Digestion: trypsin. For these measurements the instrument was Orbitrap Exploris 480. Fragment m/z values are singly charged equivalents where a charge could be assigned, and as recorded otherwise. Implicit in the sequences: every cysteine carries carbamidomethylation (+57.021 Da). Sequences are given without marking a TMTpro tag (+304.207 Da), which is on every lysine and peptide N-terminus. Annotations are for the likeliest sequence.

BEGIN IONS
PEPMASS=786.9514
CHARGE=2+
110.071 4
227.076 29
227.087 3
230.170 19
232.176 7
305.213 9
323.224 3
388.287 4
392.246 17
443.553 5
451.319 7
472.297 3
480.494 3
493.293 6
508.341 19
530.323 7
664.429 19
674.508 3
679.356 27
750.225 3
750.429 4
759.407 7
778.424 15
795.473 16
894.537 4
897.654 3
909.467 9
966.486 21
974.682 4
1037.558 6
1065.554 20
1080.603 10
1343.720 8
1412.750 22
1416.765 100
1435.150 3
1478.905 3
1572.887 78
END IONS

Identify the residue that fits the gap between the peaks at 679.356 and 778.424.
The peaks are 99.068 apart, matching valine (V) with residue mass 99.068.

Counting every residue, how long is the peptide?
It contains 10 residues.

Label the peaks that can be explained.
305.213 intact tag, 392.246 b1, 451.319 y1, 493.293 b2, 508.341 y2, 664.429 y4, 679.356 b4, 750.429 a5, 778.424 b5, 795.473 y5, 894.537 y6, 909.467 b6, 966.486 b7, 1037.558 a8, 1065.554 b8, 1080.603 y8, 1572.887 precursor

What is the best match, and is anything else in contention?
STGEVMGVGK (99%)

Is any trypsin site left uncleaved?
No.

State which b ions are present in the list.
b1, b2, b4, b5, b6, b7 and b8.

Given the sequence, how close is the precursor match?
With a calculated m/z of 786.9492, the error comes to +2.8 ppm.

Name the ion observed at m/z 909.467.
m/z 909.467 corresponds to b6, i.e. the first 6 residues (STGEVM), charge 1+.